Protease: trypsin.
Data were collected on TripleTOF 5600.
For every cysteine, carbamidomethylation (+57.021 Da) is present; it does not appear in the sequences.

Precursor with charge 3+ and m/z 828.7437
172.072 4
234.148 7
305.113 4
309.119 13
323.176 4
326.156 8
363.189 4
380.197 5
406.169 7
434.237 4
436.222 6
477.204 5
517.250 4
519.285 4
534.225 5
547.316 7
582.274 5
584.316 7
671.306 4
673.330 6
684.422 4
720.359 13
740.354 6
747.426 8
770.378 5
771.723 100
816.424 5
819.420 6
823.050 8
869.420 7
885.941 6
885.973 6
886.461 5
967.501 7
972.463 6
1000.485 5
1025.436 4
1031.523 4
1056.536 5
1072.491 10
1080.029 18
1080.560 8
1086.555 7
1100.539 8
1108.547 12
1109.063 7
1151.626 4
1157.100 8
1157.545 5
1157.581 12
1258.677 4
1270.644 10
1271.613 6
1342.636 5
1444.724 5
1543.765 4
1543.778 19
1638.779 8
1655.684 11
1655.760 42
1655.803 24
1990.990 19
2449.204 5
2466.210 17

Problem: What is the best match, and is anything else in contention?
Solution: {"GNPGPAGYGAVVWTADHSTVLAESK": 0.98}

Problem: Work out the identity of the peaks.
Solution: 172.07 is b2; 234.15 is y2; 309.12 is b4-17; 363.19 is y3; 380.20 is internal-PGPAG; 406.17 is b5-17; 477.20 is b6-17; 534.23 is b7-17; 547.32 is y5; 747.43 is y7; 771.72 is y23(3+); 885.94 is y17(2+); 967.50 is y18(2+); 1031.52 is y20(2+); 1080.03 is y21(2+); 1086.56 is y10; 1108.55 is y22(2+); 1157.10 is y23(2+); 1157.58 is y11; 1444.72 is y13; 1543.78 is y14; 1990.99 is y19